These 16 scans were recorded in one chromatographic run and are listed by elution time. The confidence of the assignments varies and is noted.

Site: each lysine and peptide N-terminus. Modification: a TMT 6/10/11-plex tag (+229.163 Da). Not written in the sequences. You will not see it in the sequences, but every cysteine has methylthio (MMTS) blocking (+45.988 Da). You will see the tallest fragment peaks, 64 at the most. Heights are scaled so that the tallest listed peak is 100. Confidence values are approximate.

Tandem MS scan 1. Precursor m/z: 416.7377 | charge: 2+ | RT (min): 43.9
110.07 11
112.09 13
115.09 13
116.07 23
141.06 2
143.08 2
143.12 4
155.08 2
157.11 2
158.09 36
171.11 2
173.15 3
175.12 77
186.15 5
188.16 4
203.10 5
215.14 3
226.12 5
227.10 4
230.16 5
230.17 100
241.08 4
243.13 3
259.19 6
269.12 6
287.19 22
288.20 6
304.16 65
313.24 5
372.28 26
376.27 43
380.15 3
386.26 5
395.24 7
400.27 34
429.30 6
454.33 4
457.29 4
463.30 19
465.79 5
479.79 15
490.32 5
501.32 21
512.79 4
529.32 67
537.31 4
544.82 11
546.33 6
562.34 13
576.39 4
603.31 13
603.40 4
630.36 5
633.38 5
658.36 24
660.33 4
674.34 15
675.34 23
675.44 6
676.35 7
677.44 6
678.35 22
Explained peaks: no assignments
Interpretation: unidentified
Measured neutral mass: 831.461 Da

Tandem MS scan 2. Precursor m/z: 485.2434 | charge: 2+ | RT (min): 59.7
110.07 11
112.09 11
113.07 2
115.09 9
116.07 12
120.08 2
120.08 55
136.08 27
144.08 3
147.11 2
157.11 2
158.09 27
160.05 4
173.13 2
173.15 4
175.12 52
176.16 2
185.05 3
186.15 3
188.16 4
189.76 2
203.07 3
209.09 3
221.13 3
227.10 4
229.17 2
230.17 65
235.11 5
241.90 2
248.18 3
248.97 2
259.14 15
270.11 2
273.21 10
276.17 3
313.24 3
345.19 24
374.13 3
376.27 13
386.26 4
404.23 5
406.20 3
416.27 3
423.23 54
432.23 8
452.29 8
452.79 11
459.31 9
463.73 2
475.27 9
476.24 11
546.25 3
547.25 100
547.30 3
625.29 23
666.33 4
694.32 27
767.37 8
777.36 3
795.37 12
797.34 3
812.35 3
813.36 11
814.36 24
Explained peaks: no assignments
Interpretation: unknown
Measured neutral mass: 968.472 Da

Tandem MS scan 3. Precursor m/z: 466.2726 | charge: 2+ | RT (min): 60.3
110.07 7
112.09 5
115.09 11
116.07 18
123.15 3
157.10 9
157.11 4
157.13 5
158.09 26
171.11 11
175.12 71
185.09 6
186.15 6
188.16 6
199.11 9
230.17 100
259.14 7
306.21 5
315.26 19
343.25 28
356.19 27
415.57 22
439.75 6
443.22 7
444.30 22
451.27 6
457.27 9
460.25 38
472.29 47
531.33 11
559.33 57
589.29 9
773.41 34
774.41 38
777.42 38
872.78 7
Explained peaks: no assignments
Interpretation: not identified
Measured neutral mass: 930.531 Da

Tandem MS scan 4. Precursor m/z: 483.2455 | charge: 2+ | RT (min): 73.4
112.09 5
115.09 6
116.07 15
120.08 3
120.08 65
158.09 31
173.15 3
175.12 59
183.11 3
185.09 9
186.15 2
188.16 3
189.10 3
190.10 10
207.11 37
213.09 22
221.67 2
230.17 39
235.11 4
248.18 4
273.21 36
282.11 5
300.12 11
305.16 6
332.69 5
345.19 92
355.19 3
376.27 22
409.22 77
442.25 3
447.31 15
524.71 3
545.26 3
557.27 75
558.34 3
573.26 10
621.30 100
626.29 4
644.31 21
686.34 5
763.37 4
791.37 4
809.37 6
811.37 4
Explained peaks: no assignments
Interpretation: none found
Measured neutral mass: 964.476 Da

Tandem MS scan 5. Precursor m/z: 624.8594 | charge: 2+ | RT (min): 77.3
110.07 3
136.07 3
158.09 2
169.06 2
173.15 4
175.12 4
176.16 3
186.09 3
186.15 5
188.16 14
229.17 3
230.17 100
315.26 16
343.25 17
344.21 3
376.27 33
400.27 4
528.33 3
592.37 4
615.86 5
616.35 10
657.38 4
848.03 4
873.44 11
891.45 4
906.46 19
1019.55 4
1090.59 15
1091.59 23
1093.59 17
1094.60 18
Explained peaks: y1 +K 376.27; y6 906.46; b1 +I 343.25; b2 +G 400.27; b3 +Q 528.33; b4 +E 657.38; b6 +TD 873.44; a1 315.26; prec-H2O 2+ 615.86; prec-NH3 2+ 616.35; tag ion 230.17
Interpretation: IGQETDK - favoured, 70%
Measured neutral mass: 1247.704 Da

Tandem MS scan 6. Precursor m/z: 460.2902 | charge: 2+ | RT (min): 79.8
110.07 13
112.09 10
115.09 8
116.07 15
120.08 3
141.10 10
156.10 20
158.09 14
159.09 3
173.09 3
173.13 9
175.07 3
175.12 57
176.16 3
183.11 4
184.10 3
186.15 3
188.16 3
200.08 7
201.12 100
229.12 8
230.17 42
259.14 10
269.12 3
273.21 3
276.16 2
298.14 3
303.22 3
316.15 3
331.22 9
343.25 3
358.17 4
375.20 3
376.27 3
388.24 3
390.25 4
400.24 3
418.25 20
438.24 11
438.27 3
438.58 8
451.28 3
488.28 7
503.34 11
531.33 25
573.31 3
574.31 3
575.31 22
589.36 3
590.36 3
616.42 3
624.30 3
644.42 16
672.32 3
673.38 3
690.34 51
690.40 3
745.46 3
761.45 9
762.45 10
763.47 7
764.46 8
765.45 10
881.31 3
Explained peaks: no assignments
Interpretation: not identified
Measured neutral mass: 918.566 Da

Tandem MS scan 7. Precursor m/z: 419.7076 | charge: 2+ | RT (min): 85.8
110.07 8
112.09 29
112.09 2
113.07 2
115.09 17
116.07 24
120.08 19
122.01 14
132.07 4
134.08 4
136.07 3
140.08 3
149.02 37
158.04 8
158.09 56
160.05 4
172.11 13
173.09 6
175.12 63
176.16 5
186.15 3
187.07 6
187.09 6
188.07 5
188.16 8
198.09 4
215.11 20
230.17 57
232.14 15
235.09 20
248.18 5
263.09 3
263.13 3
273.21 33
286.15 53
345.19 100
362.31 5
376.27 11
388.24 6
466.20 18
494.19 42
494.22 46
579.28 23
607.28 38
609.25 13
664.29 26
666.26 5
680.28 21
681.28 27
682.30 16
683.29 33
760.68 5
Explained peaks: no assignments
Interpretation: unidentified
Measured neutral mass: 837.401 Da

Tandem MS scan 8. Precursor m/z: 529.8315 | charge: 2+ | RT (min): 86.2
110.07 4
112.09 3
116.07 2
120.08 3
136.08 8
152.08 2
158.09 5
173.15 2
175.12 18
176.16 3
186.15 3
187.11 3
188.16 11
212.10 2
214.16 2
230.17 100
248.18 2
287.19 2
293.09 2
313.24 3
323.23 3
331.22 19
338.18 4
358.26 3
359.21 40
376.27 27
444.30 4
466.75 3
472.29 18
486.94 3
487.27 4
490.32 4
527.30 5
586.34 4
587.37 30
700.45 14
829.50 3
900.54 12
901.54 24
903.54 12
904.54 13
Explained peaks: no assignments
Interpretation: no reliable match
Measured neutral mass: 1057.648 Da

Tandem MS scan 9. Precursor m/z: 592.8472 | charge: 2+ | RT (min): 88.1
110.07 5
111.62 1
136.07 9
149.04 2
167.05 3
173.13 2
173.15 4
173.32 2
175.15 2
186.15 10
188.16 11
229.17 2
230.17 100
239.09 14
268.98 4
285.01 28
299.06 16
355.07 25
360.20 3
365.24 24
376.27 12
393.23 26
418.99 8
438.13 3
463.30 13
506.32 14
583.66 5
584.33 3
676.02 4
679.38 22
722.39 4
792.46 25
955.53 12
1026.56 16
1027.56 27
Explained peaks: no assignments
Interpretation: no confident match
Measured neutral mass: 1183.680 Da

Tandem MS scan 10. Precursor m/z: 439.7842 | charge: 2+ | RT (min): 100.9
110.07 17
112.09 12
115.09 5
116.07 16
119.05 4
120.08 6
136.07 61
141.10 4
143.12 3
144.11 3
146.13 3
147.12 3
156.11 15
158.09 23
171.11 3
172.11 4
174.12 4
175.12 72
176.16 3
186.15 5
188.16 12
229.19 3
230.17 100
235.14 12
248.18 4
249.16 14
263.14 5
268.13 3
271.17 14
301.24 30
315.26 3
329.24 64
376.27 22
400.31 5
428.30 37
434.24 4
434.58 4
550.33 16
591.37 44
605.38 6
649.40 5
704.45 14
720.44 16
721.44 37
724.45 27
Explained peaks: no assignments
Interpretation: no reliable match
Measured neutral mass: 877.554 Da

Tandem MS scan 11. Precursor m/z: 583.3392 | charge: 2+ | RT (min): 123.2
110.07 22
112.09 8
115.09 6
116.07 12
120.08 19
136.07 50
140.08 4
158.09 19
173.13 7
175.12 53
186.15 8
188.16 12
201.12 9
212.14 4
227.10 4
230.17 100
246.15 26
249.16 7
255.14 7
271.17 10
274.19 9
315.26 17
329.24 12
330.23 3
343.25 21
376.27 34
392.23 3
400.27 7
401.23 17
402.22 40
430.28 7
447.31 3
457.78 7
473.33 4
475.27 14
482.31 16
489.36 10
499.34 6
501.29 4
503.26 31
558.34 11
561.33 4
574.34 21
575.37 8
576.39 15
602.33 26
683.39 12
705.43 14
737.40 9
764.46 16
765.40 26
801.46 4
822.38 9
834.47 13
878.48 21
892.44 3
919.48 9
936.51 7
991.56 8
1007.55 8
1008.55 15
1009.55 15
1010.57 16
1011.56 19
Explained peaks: y1 +R 175.12; y6 764.46; b2 +GD 402.22; b3 +T 503.26; b4 +V 602.33; b5 +Y 765.40; b6 +I 878.48; b7 +L 991.56; y1-NH3 158.09; y2-NH3 271.17; a3 475.27; a5 737.40; prec-H2O 2+ 574.34; R-NH3 immonium 112.09; Y immonium 136.07; tag ion 230.17
Interpretation: GDTVYILR - favoured, 80%
Measured neutral mass: 1164.664 Da

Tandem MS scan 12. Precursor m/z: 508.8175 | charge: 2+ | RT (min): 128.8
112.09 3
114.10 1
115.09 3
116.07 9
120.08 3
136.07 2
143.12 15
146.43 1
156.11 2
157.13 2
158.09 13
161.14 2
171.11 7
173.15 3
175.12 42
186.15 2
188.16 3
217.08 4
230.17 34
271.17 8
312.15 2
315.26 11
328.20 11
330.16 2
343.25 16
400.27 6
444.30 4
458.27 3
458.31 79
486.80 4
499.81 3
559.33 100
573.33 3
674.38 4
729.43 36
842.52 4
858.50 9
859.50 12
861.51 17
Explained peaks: y1 +R 175.12; y4 +IGI 458.31; y5 +D 573.33; y6 +T 674.38; b1 +L 343.25; b2 +T 444.30; b3 +D 559.33; b5 +IG 729.43; b6 +I 842.52; y1-NH3 158.09; y2-NH3 271.17; y3-NH3 328.20; a1 315.26; prec-H2O 2+ 499.81; IG-CO internal 143.12; IG internal 171.11; TD internal 217.08; TDI-H2O internal 312.15; TDI internal 330.16; R-NH3 immonium 112.09; tag ion 230.17
Interpretation: LTDIGIR - favoured, 75%
Measured neutral mass: 1015.620 Da

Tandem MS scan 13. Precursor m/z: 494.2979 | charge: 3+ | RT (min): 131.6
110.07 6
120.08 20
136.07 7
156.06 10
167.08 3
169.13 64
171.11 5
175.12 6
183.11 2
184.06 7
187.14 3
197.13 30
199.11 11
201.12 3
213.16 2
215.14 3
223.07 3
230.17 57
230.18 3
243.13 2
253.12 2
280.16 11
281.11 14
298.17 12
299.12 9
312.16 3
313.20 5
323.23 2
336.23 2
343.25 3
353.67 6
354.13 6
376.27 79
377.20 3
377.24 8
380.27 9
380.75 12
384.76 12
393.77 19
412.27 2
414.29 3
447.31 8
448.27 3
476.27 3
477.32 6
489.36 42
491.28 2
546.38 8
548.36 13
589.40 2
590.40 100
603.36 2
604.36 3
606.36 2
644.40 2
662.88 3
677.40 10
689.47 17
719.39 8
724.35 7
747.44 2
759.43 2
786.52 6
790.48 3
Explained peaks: no assignments
Interpretation: none found
Measured neutral mass: 1479.872 Da

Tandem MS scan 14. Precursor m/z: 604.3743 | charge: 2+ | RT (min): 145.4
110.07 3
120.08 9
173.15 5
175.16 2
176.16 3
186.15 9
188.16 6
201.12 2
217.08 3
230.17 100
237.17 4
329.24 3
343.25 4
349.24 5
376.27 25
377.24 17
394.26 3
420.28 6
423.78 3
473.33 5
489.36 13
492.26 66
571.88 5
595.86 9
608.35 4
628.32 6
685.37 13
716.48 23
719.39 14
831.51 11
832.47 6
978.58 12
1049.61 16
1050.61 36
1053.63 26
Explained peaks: no assignments
Interpretation: no reliable match
Measured neutral mass: 1206.734 Da

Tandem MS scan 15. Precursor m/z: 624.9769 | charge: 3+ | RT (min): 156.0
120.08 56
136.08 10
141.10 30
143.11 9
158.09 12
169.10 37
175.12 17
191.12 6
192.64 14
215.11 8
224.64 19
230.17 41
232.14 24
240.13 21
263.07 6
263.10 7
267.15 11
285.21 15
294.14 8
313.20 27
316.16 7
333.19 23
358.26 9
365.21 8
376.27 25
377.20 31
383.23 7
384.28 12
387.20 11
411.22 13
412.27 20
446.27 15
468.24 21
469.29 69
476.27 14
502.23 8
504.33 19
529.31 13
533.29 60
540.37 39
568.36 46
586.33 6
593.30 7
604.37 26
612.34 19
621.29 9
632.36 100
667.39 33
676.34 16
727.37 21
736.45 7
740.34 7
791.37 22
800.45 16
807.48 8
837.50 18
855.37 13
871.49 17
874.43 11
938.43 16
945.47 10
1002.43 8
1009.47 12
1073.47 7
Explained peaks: no assignments
Interpretation: not identified
Measured neutral mass: 1871.909 Da

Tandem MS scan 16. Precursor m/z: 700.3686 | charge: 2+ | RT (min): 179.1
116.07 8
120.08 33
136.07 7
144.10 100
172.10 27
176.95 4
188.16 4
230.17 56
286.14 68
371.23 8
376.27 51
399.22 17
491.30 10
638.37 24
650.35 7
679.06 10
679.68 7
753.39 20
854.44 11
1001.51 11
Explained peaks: y1 +K 376.27; y2 +D 491.30; y3 +F 638.37; y4 +D 753.39; F immonium 120.08; tag ion 230.17
Interpretation: MSQADFDK - favoured, 75%
Measured neutral mass: 1398.723 Da

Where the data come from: The study's record names Mus musculus and Rattus norvegicus. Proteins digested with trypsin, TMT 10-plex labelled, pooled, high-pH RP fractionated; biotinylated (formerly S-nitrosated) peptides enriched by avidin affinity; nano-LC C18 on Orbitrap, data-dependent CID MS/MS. Digestion was done with trypsin. Note that the instrument was Q Exactive HF.